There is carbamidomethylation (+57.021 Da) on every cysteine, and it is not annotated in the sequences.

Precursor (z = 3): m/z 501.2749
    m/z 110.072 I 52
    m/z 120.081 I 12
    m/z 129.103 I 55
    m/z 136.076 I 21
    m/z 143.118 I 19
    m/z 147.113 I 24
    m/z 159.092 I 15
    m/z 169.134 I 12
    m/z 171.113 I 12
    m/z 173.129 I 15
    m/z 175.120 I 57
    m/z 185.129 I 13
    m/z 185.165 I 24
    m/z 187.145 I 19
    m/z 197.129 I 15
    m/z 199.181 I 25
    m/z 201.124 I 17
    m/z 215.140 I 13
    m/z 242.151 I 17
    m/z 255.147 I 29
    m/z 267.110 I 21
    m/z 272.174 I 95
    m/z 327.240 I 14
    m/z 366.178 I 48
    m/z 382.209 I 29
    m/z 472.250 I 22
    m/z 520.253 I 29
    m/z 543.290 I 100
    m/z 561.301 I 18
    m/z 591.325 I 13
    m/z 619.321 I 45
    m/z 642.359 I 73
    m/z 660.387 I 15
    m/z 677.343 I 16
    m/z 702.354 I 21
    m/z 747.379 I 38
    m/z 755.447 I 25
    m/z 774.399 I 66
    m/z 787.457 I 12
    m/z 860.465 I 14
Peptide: EHVPGVQIVAAEPR (high)
PTMs: none; Intensity explained: 65%; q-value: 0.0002; Organism: Streptomyces rimosus; Precursor neutral mass: 1500.803 Da; Order not fixed by the main ion series: E1-H2, P4-G5, A11-E12
Fragment ions: 110.072 (immonium H), 143.118 (internal VA-CO), 169.134 (internal VP-CO), 171.113 (internal VA), 175.120 (y1+), 197.129 (internal VP), 242.151 (internal QI), 255.147 (y2-NH3+), 267.110 (b2+), 272.174 (y2+), 366.178 (b3+), 382.209 (internal PGVQ), 472.250 (y4+), 520.253 (b5+), 543.290 (y5+), 591.325 (a6+), 619.321 (b6+), 642.359 (y6+), 747.379 (b7+), 755.447 (y7+), 860.465 (b8+)

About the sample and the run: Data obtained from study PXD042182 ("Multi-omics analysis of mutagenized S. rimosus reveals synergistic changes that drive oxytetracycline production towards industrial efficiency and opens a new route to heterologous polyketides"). The sample comes from Streptomyces rimosus subsp. rimosus. Recorded for this sample: material: cells. Proteolytic enzyme: trypsin. These spectra were measured on Q Exactive HF. Multiply charged fragments may be listed at their singly charged m/z, since the data were charge-deconvoluted.